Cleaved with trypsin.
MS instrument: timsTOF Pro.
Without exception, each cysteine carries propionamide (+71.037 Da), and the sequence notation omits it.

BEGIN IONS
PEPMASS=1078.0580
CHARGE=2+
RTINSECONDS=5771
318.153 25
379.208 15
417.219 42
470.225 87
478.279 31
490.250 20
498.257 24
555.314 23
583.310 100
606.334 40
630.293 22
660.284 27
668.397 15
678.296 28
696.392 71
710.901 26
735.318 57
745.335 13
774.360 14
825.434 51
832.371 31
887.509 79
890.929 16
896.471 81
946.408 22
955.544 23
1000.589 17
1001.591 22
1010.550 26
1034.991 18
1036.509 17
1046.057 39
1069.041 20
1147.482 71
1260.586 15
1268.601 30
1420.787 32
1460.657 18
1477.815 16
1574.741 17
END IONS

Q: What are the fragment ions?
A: 379.21 is y3 | 478.28 is y4 | 606.33 is y5 | 887.51 is y8 | 1000.59 is y9 | 1420.79 is y13 | 710.90 is y13^2 | 1477.82 is y14 | 318.15 is b3 | 417.22 is b4 | 678.30 is b6 | 735.32 is b7 | 832.37 is b8 | 1268.60 is b12 | 660.28 is b6-18 | 1046.06 is parent-64^2 | 1069.04 is parent-18^2

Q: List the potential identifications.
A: M(+15.99)GLVSCGPPPELPLAQVFGR [confident]

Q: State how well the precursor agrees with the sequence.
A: The mass error is +2.3 ppm, as the calculated m/z is 1078.0556.

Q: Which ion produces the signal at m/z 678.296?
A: It is b6 at m/z 678.296: the first 6 residues (MGLVSC), charge 1+.